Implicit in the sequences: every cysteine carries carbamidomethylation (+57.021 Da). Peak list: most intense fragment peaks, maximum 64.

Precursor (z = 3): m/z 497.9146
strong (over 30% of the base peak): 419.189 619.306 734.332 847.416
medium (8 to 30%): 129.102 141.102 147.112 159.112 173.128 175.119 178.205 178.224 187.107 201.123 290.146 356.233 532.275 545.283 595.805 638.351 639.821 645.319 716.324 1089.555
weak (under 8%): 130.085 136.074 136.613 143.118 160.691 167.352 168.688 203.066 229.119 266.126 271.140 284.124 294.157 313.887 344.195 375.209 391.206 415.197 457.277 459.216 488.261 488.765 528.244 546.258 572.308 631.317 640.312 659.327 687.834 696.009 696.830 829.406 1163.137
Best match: VSDTK[GG]IDSIEDR, 99%
Formula: C60H102N18O26
Calculated monoisotopic mass: 1490.7213 Da
Precursor error: +0.5 ppm
Matched intensity: 72%
Bond coverage: 11 of 11
Protein's organism: Homo sapiens
Precursor neutral mass: 1490.722 Da
Peak identities: 159.112 (a2), 173.128 (SI-CO internal), 175.119 (y1), 187.107 (b2), 201.123 (SI internal), 203.066 (SD internal), 229.119 (ID internal), 284.124 (b3-H2O), 290.146 (y2), 344.195 (TK[GG] internal), 356.233 (K[GG]I internal), 419.189 (y3), 457.277 (TK[GG]I internal), 532.275 (y4), 545.283 (y8++), 572.308 (DTK[GG]I internal), 595.805 (y9++), 619.306 (y5), 645.319 (b5), 687.834 (y11-H2O++), 696.830 (y11++), 716.324 (y6-H2O), 734.332 (y6), 829.406 (y7-H2O), 847.416 (y7), 1089.555 (y8)

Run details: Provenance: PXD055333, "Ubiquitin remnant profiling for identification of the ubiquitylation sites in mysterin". Source organism: Homo sapiens. The sample: strain: HEK293T; material: cells; genotype: mysterin RING finger mutant (H4014N) overexpression; extract: K-ε-GG ubiquitin remnant peptide enrichment. Protein digestion was performed with trypsin. Mass spectrometer: Orbitrap Fusion Lumos. Fragmentation method: HCD.